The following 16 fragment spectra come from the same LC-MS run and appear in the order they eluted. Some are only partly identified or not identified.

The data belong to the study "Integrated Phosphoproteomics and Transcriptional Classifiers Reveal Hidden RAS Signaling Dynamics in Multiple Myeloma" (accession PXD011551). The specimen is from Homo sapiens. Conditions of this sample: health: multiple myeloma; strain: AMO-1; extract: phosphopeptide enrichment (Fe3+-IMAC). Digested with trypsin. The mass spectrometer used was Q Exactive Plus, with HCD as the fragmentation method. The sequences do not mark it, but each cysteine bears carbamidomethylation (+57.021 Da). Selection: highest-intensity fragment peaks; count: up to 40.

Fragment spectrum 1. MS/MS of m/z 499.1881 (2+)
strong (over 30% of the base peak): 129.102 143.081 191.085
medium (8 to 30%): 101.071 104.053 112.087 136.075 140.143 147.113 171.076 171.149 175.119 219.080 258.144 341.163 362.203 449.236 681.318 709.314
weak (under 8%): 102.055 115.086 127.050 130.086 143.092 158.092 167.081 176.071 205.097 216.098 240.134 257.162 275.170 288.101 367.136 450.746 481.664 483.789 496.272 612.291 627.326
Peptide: SMS(ph)YSSQK - 99%
Molecular formula: C37H61N10O18PS | Mass error: -0.7 ppm | Bond coverage: 6 of 7 | Precursor neutral mass: 996.362 Da
Fragment matches: 129.102 is y1-H2O | 191.085 is a2 | 681.318 is y6-H3PO4 | 147.113 is y1 | 104.053 is imm M | 449.236 is y4 | 101.071 is imm Q | 258.144 is y2-NH3 | 362.203 is y3 | 136.075 is imm Y | 219.080 is b2 | 341.163 is y6-H3PO4²⁺ | 130.086 is y1-NH3 | 288.101 is b3-H3PO4 | 257.162 is y2-H2O | 275.170 is y2 | 612.291 is y5

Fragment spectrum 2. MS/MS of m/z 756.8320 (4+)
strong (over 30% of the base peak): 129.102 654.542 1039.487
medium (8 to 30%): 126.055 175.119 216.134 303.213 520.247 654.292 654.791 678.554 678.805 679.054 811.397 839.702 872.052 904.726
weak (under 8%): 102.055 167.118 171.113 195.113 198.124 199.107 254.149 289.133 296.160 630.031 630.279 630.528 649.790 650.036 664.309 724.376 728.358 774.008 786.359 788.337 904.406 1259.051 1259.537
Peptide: SKPPPTYES(ph)EEEDKCKPMSYEEKR - 60%; alternatively SKPPPT(ph)YESEEEDKCKPMSYEEKR - 30%; alternatively SKPPPTY(ph)ESEEEDKCKPMSYEEKR - 5%
Precursor neutral mass: 3023.299 Da
Fragment matches for the first candidate: 1039.487 is y8 | 678.805 is b12-H3PO4²⁺ | 303.213 is y2 | 175.119 is y1 | 216.134 is b2 | 811.397 is y6 | 520.247 is y8²⁺ | 199.107 is b2-NH3 | 198.124 is b2-H2O | 1259.051 is y20-H3PO4²⁺ | 728.358 is y11²⁺ | 254.149 is b5²⁺ | 102.055 is imm E | 296.160 is b3-NH3 | 664.309 is y10²⁺

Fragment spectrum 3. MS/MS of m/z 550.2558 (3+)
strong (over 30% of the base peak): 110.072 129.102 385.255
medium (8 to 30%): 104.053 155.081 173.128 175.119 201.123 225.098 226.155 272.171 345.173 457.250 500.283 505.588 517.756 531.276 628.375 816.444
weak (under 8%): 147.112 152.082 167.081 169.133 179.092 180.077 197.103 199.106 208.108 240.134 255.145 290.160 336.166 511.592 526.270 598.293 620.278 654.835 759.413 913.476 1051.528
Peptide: HSLSGSS(ph)PGMKDIPR - 60%; alternatively HSLS(ph)GSSPGMKDIPR - 20%; alternatively HSLSGS(ph)SPGMKDIPR - 15%
Precursor neutral mass: 1647.746 Da
Fragment matches for the first candidate: 110.072 is imm H | 385.255 is y3 | 225.098 is b2 | 457.250 is y8²⁺ | 500.283 is y4 | 272.171 is y2 | 173.128 is internal-SL-CO | 175.119 is y1 | 628.375 is y5 | 155.081 is internal-PG | 201.123 is internal-SL | 816.444 is y7 | 104.053 is imm M | 197.103 is a2 | 255.145 is y2-NH3 | 759.413 is y6

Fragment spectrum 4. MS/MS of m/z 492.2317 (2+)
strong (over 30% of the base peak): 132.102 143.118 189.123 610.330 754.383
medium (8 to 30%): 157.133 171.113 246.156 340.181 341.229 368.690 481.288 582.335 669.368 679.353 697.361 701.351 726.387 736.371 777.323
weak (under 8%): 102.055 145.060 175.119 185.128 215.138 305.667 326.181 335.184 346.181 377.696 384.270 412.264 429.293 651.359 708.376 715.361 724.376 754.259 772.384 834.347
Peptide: ALRAS(ph)ESGI - 99%
Molecular formula: C37H67N12O17P | Mass error: +0.4 ppm | Bond coverage: 5 of 8 | Precursor neutral mass: 982.449 Da
Fragment matches: 132.102 is y1 | 189.123 is y2 | 754.383 is b8-H3PO4 | 610.330 is b6-H3PO4 | 697.361 is b7-H3PO4 | 341.229 is b3 | 481.288 is b5-H3PO4 | 157.133 is a2 | 777.323 is b7-H2O | 701.351 is y7-H3PO4 | 171.113 is y2-H2O | 377.696 is b8-H3PO4²⁺ | 834.347 is b8-H2O | 384.270 is a4 | 412.264 is b4 | 145.060 is internal-SG | 185.128 is b2 | 305.667 is b6-H3PO4²⁺ | 102.055 is imm E

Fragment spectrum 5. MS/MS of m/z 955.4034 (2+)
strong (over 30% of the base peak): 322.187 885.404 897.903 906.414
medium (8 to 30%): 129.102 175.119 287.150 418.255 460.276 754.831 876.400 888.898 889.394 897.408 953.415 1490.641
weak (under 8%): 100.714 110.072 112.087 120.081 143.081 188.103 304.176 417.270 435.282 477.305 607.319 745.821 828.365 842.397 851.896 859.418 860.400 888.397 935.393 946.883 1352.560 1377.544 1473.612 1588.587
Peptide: FRRSQS(ph)DCGELGDFR - 60%; alternatively FRRS(ph)QSDCGELGDFR - 40%
Precursor neutral mass: 1908.792 Da
Fragment matches for the first candidate: 322.187 is y2 | 906.414 is p-H3PO4²⁺ | 953.415 is y8 | 754.831 is y13-H3PO4²⁺ | 175.119 is y1 | 460.276 is b3 | 287.150 is b2-NH3 | 1490.641 is b13-H3PO4 | 859.418 is b7-H3PO4 | 1352.560 is y12-H3PO4 | 745.821 is b13-H3PO4²⁺ | 607.319 is y5 | 935.393 is y8-H2O | 304.176 is b2 | 112.087 is imm R-NH3 | 120.081 is imm F | 946.883 is p-NH3²⁺

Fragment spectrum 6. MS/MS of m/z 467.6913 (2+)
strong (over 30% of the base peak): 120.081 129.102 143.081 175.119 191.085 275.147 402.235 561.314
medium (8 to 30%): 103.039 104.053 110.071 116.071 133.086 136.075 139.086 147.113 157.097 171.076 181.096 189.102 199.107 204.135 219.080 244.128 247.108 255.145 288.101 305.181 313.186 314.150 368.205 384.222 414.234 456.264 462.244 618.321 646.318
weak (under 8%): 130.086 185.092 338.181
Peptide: SMS(ph)FPTGK - 98%
Molecular formula: C37H60N9O15PS | Mass error: +1.4 ppm | Bond coverage: 5 of 7 | Precursor neutral mass: 933.368 Da
Fragment matches: 129.102 is y1-H2O | 402.235 is y4 | 191.085 is a2 | 120.081 is imm F | 618.321 is y6-H3PO4 | 204.135 is y2 | 104.053 is imm M | 147.113 is y1 | 305.181 is y3 | 288.101 is b3-H3PO4 | 219.080 is b2 | 384.222 is y4-H2O | 130.086 is y1-NH3

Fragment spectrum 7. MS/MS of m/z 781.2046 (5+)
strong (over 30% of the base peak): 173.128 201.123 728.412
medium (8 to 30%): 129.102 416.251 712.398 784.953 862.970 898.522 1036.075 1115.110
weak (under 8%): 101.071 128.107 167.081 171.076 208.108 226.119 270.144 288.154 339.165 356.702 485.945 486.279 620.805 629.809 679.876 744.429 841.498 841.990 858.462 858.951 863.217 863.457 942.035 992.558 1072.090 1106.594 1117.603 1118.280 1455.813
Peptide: TVSSPPTS(ph)PRPGSAATVSASTSNIIPPRHQKPAGAPATK - 40%; alternatively TVSS(ph)PPTSPRPGSAATVSASTSNIIPPRHQKPAGAPATK - 25%; alternatively TVSSPPTSPRPGS(ph)AATVSASTSNIIPPRHQKPAGAPATK - 10%; alternatively TVSSPPT(ph)SPRPGSAATVSASTSNIIPPRHQKPAGAPATK - 5%
Precursor neutral mass: 3900.987 Da
Fragment matches for the first candidate: 173.128 is a2 | 728.412 is y14²⁺ | 201.123 is b2 | 784.953 is y15²⁺ | 712.398 is y8 | 416.251 is y4 | 129.102 is y1-H2O | 1036.075 is y20²⁺ | 898.522 is y17²⁺ | 1115.110 is y22²⁺ | 942.035 is y18²⁺ | 841.498 is y16²⁺ | 744.429 is internal-PPRHQK | 101.071 is imm Q | 486.279 is y14³⁺ isotope | 485.945 is y14³⁺ | 270.144 is b3-H2O | 992.558 is y19²⁺ | 1455.813 is y14 | 356.702 is y8²⁺ | 288.154 is b3 | 226.119 is internal-PAG | 1106.594 is y22-NH3²⁺

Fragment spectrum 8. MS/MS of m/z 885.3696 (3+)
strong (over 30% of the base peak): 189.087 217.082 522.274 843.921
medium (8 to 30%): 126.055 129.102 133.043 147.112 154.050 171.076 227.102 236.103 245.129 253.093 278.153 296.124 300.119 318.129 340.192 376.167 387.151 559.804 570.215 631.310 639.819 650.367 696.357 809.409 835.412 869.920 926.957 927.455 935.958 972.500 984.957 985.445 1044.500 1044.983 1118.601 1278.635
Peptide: SETSS(ph)NPSS(ph)PEICPNKEKPFMK - 45%; alternatively SETS(ph)SNPSS(ph)PEICPNKEKPFMK - 45%
Precursor neutral mass: 2653.087 Da
Fragment matches for the first candidate: 217.082 is b2 | 189.087 is a2 | 522.274 is y4 | 843.921 is y14-H3PO4²⁺ | 809.409 is y13²⁺ | 318.129 is b3 | 1118.601 is y9 | 639.819 is y10²⁺ | 559.804 is y9²⁺ | 278.153 is y2 | 129.102 is y1-H2O | 935.958 is y16-H3PO4²⁺ | 147.112 is y1 | 650.367 is y5 | 300.119 is b3-H2O | 227.102 is internal-PE | 1278.635 is y10 | 245.129 is internal-PF | 387.151 is b4-H2O | 631.310 is y10-NH3²⁺ | 984.957 is y16²⁺ | 696.357 is y11²⁺ | 376.167 is internal-PFM | 133.043 is imm C(cam)

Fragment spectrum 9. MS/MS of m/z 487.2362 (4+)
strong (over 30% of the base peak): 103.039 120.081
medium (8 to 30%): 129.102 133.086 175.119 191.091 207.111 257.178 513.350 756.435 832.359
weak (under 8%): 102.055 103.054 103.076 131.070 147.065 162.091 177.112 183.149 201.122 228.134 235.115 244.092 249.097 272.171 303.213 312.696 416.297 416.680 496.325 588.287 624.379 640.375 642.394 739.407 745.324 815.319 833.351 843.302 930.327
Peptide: FS(ph)FRSQEDLNEPIKR - 50%; alternatively FSFRS(ph)QEDLNEPIKR - 40%
Precursor neutral mass: 1944.916 Da
Fragment matches for the first candidate: 120.081 is imm F | 513.350 is y4 | 175.119 is y1 | 257.178 is y4²⁺ | 756.435 is y6 | 102.055 is imm E | 303.213 is y2 | 312.696 is y5-H2O²⁺ | 642.394 is y5 | 416.297 is y3 | 739.407 is y6-NH3 | 815.319 is b6-H2O | 244.092 is internal-NE | 228.134 is internal-LN | 624.379 is y5-H2O | 496.325 is y4-NH3

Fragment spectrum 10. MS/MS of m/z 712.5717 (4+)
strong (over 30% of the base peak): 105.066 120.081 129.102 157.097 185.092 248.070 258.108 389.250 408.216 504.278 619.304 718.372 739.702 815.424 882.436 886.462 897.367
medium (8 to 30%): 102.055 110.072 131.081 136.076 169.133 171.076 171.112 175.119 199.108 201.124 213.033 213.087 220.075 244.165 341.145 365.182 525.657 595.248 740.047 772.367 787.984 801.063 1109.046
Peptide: SCTPSPDQISHRAS(ph)LEDAPVDDLTR - 55%; alternatively SCTPSPDQIS(ph)HRASLEDAPVDDLTR - 30%
Precursor neutral mass: 2846.258 Da
Fragment matches for the first candidate: 815.424 is y7 | 248.070 is b2 | 619.304 is y5 | 408.216 is y7²⁺ | 504.278 is y4 | 389.250 is y3 | 886.462 is y8 | 185.092 is internal-PS | 882.436 is y16-H3PO4²⁺ | 718.372 is y6 | 157.097 is internal-PS-CO | 175.119 is y1 | 110.072 is imm H | 199.108 is internal-TP | 220.075 is a2 | 1109.046 is y20-H3PO4²⁺ | 341.145 is internal-PDQ | 213.087 is internal-PD | 102.055 is imm E | 201.124 is internal-IS | 171.112 is internal-TP-CO | 772.367 is y20³⁺

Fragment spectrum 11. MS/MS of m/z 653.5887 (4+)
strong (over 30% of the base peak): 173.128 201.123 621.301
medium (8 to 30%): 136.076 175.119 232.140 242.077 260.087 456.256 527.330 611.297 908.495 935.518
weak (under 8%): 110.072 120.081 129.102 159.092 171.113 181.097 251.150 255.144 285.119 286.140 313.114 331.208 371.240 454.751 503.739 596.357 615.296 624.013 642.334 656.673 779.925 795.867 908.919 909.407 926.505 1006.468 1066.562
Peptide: SLLGDSAPTLHLNKGTPSQS(ph)PVVGR - 85%
Molecular formula: C109H184N33O39P | Mass error: +3.4 ppm | Bond coverage: 7 of 24 | Precursor neutral mass: 2610.326 Da
Fragment matches: 173.128 is a2 | 201.123 is b2 | 527.330 is y5 | 175.119 is y1 | 242.077 is internal-GDS-H2O | 232.140 is y2 | 908.495 is y9-H3PO4 | 935.518 is y18-H3PO4²⁺ | 260.087 is internal-GDS | 171.113 is internal-LG | 110.072 is imm H | 503.739 is y9²⁺ | 779.925 is y15-H3PO4²⁺ | 331.208 is y3 | 251.150 is internal-LH | 286.140 is internal-LGD | 454.751 is y9-H3PO4²⁺ | 656.673 is y18³⁺ | 596.357 is y6-H3PO4 | 1066.562 is y11-H3PO4 | 1006.468 is y9

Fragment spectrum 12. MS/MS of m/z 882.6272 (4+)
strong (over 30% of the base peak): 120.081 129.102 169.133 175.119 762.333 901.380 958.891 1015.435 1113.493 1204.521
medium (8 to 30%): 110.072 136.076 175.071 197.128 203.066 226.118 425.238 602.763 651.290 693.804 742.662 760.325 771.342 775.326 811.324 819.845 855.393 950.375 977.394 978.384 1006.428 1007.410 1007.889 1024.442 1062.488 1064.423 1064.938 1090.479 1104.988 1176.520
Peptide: DSFDDRGPSLNPVLDYDHGSRS(ph)QESGYYDR - 40%; alternatively DSFDDRGPSLNPVLDYDHGS(ph)RSQESGYYDR - 40%; alternatively DSFDDRGPSLNPVLDYDHGSRSQES(ph)GYYDR - 5%
Precursor neutral mass: 3526.480 Da
Fragment matches for the first candidate: 762.333 is y13-H3PO4²⁺ | 175.119 is y1 | 1015.435 is y17-H3PO4²⁺ | 1204.521 is b11 | 120.081 is imm F | 169.133 is internal-PV-CO | 1113.493 is y19-H3PO4²⁺ | 901.380 is y15-H3PO4²⁺ | 958.891 is y16-H3PO4²⁺ | 1090.479 is b10 | 175.071 is a2 | 197.128 is internal-PV | 811.324 is y13²⁺ | 977.394 is b9 | 950.375 is y15²⁺ | 203.066 is b2 | 760.325 is y6 | 136.076 is imm Y | 602.763 is b11²⁺ | 1062.488 is a10 | 775.326 is y19³⁺ | 1064.423 is y17²⁺ | 693.804 is y12-H3PO4²⁺ | 1176.520 is a11 | 110.072 is imm H | 425.238 is internal-PVLD | 651.290 is b12²⁺ | 1007.889 is y16²⁺ | 819.845 is y14-H3PO4²⁺

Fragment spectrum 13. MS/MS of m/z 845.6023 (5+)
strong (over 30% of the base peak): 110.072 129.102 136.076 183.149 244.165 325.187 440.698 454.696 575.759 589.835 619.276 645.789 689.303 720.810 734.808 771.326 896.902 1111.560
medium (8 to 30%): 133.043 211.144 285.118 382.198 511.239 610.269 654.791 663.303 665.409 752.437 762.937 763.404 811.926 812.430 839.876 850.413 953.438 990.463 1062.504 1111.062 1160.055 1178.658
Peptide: DREGPTDHLESACPLNLPLQNNHTAADMYLSPVRS(ph)PK - 90%
Molecular formula: C176H280N53O62PS2 | Mass error: +4.4 ppm | Bond coverage: 13 of 36 | Precursor neutral mass: 4222.975 Da
Fragment matches: 734.808 is b13²⁺ | 136.076 is imm Y | 454.696 is b8²⁺ | 325.187 is internal-PLN | 575.759 is b10²⁺ | 1111.560 is y20-H3PO4²⁺ isotope | 244.165 is y2 | 896.902 is b16²⁺ | 129.102 is y1-H2O | 110.072 is imm H | 771.326 is b7 | 645.789 is b12-H2O²⁺ | 183.149 is internal-PL-CO | 619.276 is b11²⁺ | 654.791 is b12²⁺ | 511.239 is b9²⁺ | 1160.055 is y20²⁺ | 1111.062 is y20-H3PO4²⁺ | 133.043 is imm C(cam) | 839.876 is b15²⁺ | 211.144 is internal-PL | 953.438 is b17²⁺ | 610.269 is b11-H2O²⁺ | 752.437 is y7-H3PO4 | 665.409 is y6-H3PO4 | 850.413 is y7 | 382.198 is y6²⁺

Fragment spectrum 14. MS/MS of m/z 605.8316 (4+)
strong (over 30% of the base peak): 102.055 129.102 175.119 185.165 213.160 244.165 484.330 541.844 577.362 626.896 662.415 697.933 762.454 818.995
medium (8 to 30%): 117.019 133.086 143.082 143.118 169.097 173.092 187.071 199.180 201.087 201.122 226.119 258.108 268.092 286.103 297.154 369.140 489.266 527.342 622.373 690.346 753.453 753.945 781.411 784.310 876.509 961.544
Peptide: VLSTS(ph)TDLEAAVADALKKPVRR - 65%; alternatively VLSTST(ph)DLEAAVADALKKPVRR - 15%; alternatively VLS(ph)TSTDLEAAVADALKKPVRR - 10%; alternatively VLST(ph)STDLEAAVADALKKPVRR - 5%
Precursor neutral mass: 2419.297 Da
Fragment matches for the first candidate: 185.165 is a2 | 697.933 is y13²⁺ | 484.330 is y8²⁺ | 662.415 is y12²⁺ | 577.362 is y10²⁺ | 626.896 is y11²⁺ | 175.119 is y1 | 762.454 is y14²⁺ | 102.055 is imm E | 213.160 is b2 | 818.995 is y15²⁺ | 541.844 is y9²⁺ | 201.087 is internal-EA | 876.509 is y16²⁺ | 527.342 is y4 | 143.082 is internal-AA | 173.092 is internal-EA-CO | 258.108 is internal-ADA | 201.122 is internal-LS | 784.310 is b7 | 753.945 is y14-NH3²⁺ | 187.071 is internal-AD | 753.453 is y14-H2O²⁺ | 961.544 is y18-H3PO4²⁺

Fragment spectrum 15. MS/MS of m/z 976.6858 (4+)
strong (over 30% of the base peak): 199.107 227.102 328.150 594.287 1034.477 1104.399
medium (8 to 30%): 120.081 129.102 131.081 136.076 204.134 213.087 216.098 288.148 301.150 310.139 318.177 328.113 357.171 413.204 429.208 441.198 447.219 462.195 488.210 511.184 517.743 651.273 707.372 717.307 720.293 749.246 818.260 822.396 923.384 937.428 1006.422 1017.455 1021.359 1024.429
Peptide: RMS(ph)MYSQGTPETPTFKDHSFFSNLPDDIFENGK - 90%
Molecular formula: C169H248N43O58PS2 | Mass error: +4.7 ppm | Bond coverage: 11 of 32 | Precursor neutral mass: 3902.714 Da
Fragment matches: 1034.477 is y9 | 227.102 is internal-PE | 328.150 is internal-TPE | 594.287 is y5 | 199.107 is internal-TP | 1104.399 is b9-H2O | 318.177 is y3 | 328.113 is internal-PDD | 749.246 is b5 | 517.743 is y9²⁺ | 136.076 is imm Y | 120.081 is imm F | 488.210 is b4-H3PO4 | 447.219 is y4 | 1024.429 is b9-H3PO4 | 129.102 is y1-H2O | 288.148 is b2 | 822.396 is y7 | 707.372 is y6 | 357.171 is b3-H3PO4 | 511.184 is b8²⁺ | 1017.455 is y9-NH3 | 1021.359 is b8 | 923.384 is b8-H3PO4 | 204.134 is y2 | 213.087 is internal-PD | 216.098 is internal-SQ | 651.273 is b5-H3PO4 | 937.428 is y8 | 310.139 is internal-TPE-H2O | 441.198 is internal-LPDD | 462.195 is b8-H3PO4²⁺ | 429.208 is y4-H2O | 301.150 is y3-NH3 | 717.307 is internal-PDDIFE

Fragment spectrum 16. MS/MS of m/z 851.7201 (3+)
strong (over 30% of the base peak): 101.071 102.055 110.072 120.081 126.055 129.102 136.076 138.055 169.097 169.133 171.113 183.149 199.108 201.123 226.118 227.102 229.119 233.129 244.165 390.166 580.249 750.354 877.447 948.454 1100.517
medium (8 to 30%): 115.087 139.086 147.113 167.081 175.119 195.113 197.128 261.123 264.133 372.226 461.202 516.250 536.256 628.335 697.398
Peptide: DILKEMFPYEAST(ph)PTGISASCR - 70%; alternatively DILKEMFPY(ph)EASTPTGISASCR - 10%; alternatively DILKEMFPYEAS(ph)TPTGISASCR - 5%
Precursor neutral mass: 2552.138 Da
Fragment matches for the first candidate: 120.081 is imm F | 580.249 is y5 | 201.123 is a2 | 948.454 is y9 | 136.076 is imm Y | 102.055 is imm E | 750.354 is y7 | 877.447 is b7 | 390.166 is internal-PYE | 229.119 is b2 | 175.119 is y1 | 516.250 is y10-H3PO4²⁺ | 461.202 is internal-PYEA | 536.256 is internal-KEMF